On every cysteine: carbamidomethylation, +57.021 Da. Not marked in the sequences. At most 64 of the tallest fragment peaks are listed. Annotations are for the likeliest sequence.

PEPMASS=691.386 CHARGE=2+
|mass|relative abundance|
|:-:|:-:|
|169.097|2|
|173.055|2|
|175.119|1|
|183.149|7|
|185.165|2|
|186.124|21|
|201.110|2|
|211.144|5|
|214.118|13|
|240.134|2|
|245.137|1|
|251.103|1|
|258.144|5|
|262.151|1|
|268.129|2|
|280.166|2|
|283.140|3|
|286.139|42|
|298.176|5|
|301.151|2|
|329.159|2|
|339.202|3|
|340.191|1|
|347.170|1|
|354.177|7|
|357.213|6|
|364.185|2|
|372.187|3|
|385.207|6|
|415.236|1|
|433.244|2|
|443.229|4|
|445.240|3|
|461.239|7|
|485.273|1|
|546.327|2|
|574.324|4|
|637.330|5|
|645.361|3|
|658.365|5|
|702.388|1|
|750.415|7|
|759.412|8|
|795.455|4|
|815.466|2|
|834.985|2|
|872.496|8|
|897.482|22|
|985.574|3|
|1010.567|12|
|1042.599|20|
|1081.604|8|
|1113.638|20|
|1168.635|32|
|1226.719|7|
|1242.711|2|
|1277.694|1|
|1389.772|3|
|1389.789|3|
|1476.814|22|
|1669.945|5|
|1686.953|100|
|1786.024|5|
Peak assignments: 175.119 is y1+ +R | 262.151 is y2+ +S | 637.330 is y5+ +DLF | 750.415 is y6+ +I | 897.482 is y7+ +F | 1010.567 is y8+ +I | 1081.604 is y9+ +A | 1168.635 is y10+ +S | 214.118 is b2+ +NV | 301.151 is b3+ +S | 372.187 is b4+ +A | 485.273 is b5+ +I | 283.140 is b3-H2O+ | 354.177 is b4-H2O+ | 186.124 is a2+ | 240.134 is internal-VSA-H2O | 258.144 is internal-VSA
Interpretation: NVSAIFIDLFSR (90%)
Modified residues: none
Molecular formula: C64H100N16O18
Calculated mass: 1380.7402 Da
Intensity explained: 30%
Cleavages seen: 8 of 11
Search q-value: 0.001
Stretches of unproven order: N1-V2, D8-F10

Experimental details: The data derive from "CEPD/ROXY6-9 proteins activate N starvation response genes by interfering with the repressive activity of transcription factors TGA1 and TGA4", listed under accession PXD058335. The sample was sourced from Arabidopsis thaliana. Experimental condition: strain: Col-0; material: root; treatment: biotin 150 µM, 1 h; extract: streptavidin pull-down of biotinylated proteins. The proteins had been digested by trypsin. What were the spectra measured on? Q Exactive HF. Peaks come from MaxQuant's processed lists, in which most multiply charged fragments are given as 1+.